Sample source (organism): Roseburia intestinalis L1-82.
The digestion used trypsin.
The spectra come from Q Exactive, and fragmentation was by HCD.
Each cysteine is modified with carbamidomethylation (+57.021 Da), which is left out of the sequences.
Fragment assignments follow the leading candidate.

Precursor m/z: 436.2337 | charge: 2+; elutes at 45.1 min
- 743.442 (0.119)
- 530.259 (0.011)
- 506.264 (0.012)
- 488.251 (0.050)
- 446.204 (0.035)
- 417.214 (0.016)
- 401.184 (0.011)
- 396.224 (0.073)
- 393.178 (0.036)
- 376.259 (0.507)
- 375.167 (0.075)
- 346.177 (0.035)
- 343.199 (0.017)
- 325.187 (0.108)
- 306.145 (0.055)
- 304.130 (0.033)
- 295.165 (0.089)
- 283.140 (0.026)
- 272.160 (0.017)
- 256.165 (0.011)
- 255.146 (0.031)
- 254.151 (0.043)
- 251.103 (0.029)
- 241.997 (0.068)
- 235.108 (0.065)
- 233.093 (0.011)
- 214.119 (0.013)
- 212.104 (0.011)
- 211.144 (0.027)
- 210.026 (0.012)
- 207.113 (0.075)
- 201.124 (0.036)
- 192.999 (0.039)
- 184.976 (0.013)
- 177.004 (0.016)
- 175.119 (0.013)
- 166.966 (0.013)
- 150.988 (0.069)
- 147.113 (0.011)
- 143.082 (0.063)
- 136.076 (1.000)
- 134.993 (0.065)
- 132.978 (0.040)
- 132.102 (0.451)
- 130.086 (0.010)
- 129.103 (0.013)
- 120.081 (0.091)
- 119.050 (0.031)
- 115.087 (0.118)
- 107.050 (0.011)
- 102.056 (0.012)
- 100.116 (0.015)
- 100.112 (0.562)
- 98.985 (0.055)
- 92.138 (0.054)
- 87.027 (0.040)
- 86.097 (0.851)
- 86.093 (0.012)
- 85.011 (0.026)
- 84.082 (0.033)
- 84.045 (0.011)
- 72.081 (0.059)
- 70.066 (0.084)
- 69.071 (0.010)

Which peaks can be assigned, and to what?
y1 +L = 132.102 | y2 +Y = 295.165 | b2 +AA = 143.082 | b3 +Y = 306.145 | b4 +S = 393.178 | b5 +I = 506.264 | b4-H2O = 375.167 | b5-H2O = 488.251 | a2 = 115.087 | SI internal = 201.124 | AY-CO internal = 207.113 | YS-H2O internal = 233.093 | AY internal = 235.108 | YS internal = 251.103 | SIA-H2O internal = 254.151 | SIA internal = 272.160 | L/I immonium = 86.097 | Y immonium = 136.076

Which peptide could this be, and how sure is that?
* AAYSIAYL [high]

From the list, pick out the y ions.
y1 and y2.

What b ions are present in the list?
b2, b3, b4 and b5.

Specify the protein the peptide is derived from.
Aldose 1-epimerase (ROSINTL182_06353, C7G8X7), residues 295 to 302; number of other genes with the same peptide: 1.